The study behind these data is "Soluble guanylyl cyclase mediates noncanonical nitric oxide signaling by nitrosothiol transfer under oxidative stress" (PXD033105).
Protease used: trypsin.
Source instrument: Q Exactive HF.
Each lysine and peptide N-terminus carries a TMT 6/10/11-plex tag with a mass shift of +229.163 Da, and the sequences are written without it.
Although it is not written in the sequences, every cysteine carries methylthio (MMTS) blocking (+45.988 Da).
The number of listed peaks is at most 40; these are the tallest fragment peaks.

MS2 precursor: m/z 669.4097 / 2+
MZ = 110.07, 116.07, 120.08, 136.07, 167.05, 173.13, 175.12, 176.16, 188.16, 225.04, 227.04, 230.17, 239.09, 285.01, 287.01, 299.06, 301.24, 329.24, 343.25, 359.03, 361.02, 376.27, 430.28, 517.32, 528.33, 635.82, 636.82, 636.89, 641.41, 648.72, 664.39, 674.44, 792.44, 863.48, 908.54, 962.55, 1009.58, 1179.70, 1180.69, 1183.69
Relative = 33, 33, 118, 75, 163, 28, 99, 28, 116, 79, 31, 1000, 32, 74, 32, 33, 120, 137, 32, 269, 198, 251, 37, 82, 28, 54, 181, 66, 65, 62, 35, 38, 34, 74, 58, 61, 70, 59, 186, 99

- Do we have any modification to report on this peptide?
  None to report.

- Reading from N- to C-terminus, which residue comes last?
  K, lysine.

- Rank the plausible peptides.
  {"VTSFQAVK": "firm"}

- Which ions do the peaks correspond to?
  120.08 [immonium F]; 230.17 [tag ion]; 301.24 [a1]; 329.24 [b1]; 376.27 [y1]; 430.28 [b2]; 517.32 [b3]; 664.39 [b4]; 674.44 [y4]; 792.44 [b5]; 863.48 [b6]; 908.54 [y6]; 962.55 [b7]; 1009.58 [y7]

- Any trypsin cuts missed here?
  No site was missed.

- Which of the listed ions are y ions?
  y1, y4, y6 and y7.

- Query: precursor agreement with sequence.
  The calculated value is m/z 669.4133, and the resulting error is -5.4 ppm.

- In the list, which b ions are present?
  b1, b2, b3, b4, b5, b6 and b7.